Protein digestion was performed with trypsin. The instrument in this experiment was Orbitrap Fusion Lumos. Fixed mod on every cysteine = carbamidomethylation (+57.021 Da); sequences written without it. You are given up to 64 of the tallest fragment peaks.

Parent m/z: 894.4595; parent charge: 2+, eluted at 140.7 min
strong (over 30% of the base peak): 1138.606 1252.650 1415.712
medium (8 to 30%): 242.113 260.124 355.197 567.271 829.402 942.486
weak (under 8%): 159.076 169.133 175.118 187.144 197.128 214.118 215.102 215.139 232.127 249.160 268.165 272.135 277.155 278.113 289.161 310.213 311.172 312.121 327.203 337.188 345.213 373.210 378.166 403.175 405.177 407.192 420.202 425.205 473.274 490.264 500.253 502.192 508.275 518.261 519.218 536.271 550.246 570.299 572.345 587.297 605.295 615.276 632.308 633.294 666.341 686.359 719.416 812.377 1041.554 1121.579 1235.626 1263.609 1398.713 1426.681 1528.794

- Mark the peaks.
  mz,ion
175.118,y1 +R
289.161,y2 +N
420.202,y3 +M
567.271,y4 +F
666.341,y5 +V
829.402,y6 +Y
942.486,y7 +I
1041.554,y8 +V
1138.606,y9 +P
1252.650,y10 +N
1415.712,y11 +Y
1528.794,y12 +I
159.076,b2 +SA
260.124,b3 +T
373.210,b4 +I
536.271,b5 +Y
272.135,y2-NH3
403.175,y3-NH3
550.246,y4-NH3
812.377,y6-NH3
1121.579,y9-NH3
1235.626,y10-NH3
242.113,b3-H2O
355.197,b4-H2O
518.261,b5-H2O
632.308,b6-H2O
232.127,a3
345.213,a4
508.275,a5
169.133,int. PV-CO
187.144,int. TI-CO
197.128,int. PV
215.139,int. TI
249.160,int. IY-CO
277.155,int. IY
278.113,int. YN
310.213,int. PVI
311.172,int. NPV
473.274,int. PVIY
572.345,int. PVIYV
719.416,int. PVIYVF

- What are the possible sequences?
  #1 SATIYNPVIYVFMNR - 99%

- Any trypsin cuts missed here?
  No site was missed.

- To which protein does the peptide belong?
  Medium-wave-sensitive opsin 2 (OPN1MW2, P0DN77), residues 313 to 327; it is shared, with other genes numbering 1.

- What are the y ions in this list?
  y1, y2, y3, y4, y5, y6, y7, y8, y9, y10, y11 and y12.

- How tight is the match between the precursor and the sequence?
  The m/z should be 894.4611 in theory, so the error is -1.8 ppm.